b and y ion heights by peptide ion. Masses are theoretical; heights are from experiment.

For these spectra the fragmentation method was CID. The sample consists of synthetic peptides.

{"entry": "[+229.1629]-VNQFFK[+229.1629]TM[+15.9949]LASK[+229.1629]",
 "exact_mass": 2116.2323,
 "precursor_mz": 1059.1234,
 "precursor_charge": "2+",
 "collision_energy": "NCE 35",
 "MZ": [329.239, 376.276, 443.282, 463.308, 534.345, 571.340, 626.889, 647.429, 662.395, 718.409, 735.913, 773.957, 792.455, 794.464, 827.973, 837.986, 865.477, 895.008, 895.512, 1222.735, 1252.770, 1323.782, 1399.838, 1470.818, 1546.907, 1583.902, 1654.939, 1741.971, 1789.008],
 "y": [20, 70, 15, 85, 60, 30, 10, 50, 30, 45, 10, 10, 25, 40, 40, 30, 80, 75, 90, 100, 25, 45, 25, 20, 10, 35, 20, 30, 15],
 "ion": ["b(1)", "y(1)", "b(2)", "y(2)", "y(3)", "b(3)", "y(7)^2", "y(4)", "b(7)^2", "b(4)", "b(8)^2", "y(9)^2", "b(9)^2", "y(5)", "b(10)^2", "y(10)^2", "b(5)", "y(11)^2", "y(6)", "b(6)", "y(7)", "b(7)", "y(8)", "b(8)", "y(9)", "b(9)", "b(10)", "b(11)", "y(11)"]}

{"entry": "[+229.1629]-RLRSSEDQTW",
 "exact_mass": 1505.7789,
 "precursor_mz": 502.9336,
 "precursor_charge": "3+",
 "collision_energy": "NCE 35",
 "MZ": [205.097, 306.145, 328.232, 386.271, 415.264, 434.203, 479.785, 537.299, 601.328, 651.852, 829.521],
 "y": [9, 4, 1, 1, 1, 9, 17, 100, 19, 30, 1],
 "ion": ["y(1)", "y(2)", "b(3)^2", "b(1)", "b(5)^2", "y(3)", "b(6)^2", "b(7)^2", "b(8)^2", "b(9)^2", "b(5)"]}

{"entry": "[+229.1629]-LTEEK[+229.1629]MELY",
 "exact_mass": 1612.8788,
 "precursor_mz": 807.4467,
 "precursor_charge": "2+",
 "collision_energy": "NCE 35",
 "MZ": [343.254, 444.302, 530.326, 555.248, 573.345, 595.846, 660.368, 702.387, 716.910, 912.506, 1041.549, 1059.645, 1170.591, 1190.686, 1271.639, 1319.728],
 "y": [8, 4, 16, 2, 10, 21, 100, 23, 79, 11, 10, 1, 6, 1, 18, 1],
 "ion": ["b(1)", "b(2)", "b(5)^2", "y(4)", "b(3)", "b(6)^2", "b(7)^2", "b(4)", "b(8)^2", "y(5)", "y(6)", "b(5)", "y(7)", "b(6)", "y(8)", "b(7)"]}